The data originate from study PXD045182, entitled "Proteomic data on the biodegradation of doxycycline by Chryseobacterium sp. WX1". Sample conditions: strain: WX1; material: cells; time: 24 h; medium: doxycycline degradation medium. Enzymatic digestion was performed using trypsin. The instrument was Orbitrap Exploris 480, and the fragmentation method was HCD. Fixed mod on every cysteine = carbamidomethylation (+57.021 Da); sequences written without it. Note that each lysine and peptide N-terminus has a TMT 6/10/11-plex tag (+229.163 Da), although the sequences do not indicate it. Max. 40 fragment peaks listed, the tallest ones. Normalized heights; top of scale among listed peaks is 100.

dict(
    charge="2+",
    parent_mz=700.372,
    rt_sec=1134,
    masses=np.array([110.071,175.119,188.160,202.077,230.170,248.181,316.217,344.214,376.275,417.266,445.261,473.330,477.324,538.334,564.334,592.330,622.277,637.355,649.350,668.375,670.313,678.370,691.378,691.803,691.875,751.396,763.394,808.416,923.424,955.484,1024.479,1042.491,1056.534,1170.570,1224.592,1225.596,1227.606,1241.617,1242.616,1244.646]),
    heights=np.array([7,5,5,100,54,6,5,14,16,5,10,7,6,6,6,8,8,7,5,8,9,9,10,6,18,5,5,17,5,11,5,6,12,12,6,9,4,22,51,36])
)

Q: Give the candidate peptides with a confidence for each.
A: {"NTFGNCTK": "near certain, 99%"}

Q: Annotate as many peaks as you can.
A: 230.170: intact tag, 316.217: a1+, 344.214: b1+, 376.275: y1+, 417.266: a2+, 445.261: b2+, 477.324: y2+, 564.334: a3+, 592.330: b3+, 637.355: y3+, 649.350: b4+, 751.396: y4+, 763.394: b5+, 808.416: y5+, 923.424: b6+, 955.484: y6+, 1024.479: b7+, 1056.534: y7+

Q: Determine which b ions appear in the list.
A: b1, b2, b3, b4, b5, b6 and b7.

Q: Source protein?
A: DUF4280 domain-containing protein (AOB46_03930, A0A0N0IYH1, Chryseobacterium indologenes), residues 58 to 65 (not unique: other genes encoding it, 2).

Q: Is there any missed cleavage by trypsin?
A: Missed cleavages: none.

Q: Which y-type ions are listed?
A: y1, y2, y3, y4, y5, y6 and y7.